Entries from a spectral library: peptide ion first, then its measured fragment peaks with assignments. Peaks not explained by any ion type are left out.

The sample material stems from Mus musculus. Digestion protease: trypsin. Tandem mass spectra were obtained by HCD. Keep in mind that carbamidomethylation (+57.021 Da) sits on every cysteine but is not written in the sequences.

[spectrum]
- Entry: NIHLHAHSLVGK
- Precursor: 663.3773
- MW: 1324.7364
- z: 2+
peak, Peak m/z, int, annotation
1, 110.071, 1000, Imm-H
2, 129.102, 657, y1-H2O
3, 130.086, 187, y1-NH3
4, 147.113, 355, y1
5, 200.138, 367, a2
6, 204.134, 575, y2
7, 303.202, 328, y3
8, 347.183, 202, b3-H2O
9, 365.193, 507, b3
10, 446.728, 186, b8-H2O(2+)
11, 455.736, 289, b8(2+)
12, 478.276, 172, b4
13, 503.271, 212, b9-H2O(2+)
14, 512.277, 220, b9(2+)
15, 549.811, 638, y10(2+)
16, 561.811, 121, b10(2+)
17, 640.380, 109, y6
18, 686.368, 126, b6
19, 711.407, 108, y7
20, 848.479, 374, y8
21, 961.555, 235, y9
P(correct): 99%

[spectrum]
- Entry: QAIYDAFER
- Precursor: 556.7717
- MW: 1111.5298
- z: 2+
peak, Peak m/z, int, annotation
1, 84.045, 88, Imm-E-H2O
2, 86.097, 1000, Imm-L/I
3, 101.071, 72, a1
4, 102.055, 69, Imm-E
5, 112.087, 43, Imm-R-NH3
6, 120.081, 169, Imm-F
7, 136.076, 292, Imm-Y
8, 157.133, 76, internal AI-CO
9, 158.092, 60, y1-NH3
10, 172.108, 59, a2
11, 175.119, 452, y1
12, 182.092, 123, b2-H2O
13, 185.128, 121, internal AI
14, 200.103, 67, b2
15, 522.266, 112, y4
16, 547.766, 161, precursor-H2O(2+)
17, 637.291, 111, y5
18, 800.352, 113, y6
19, 913.441, 67, y7
P(correct): 99%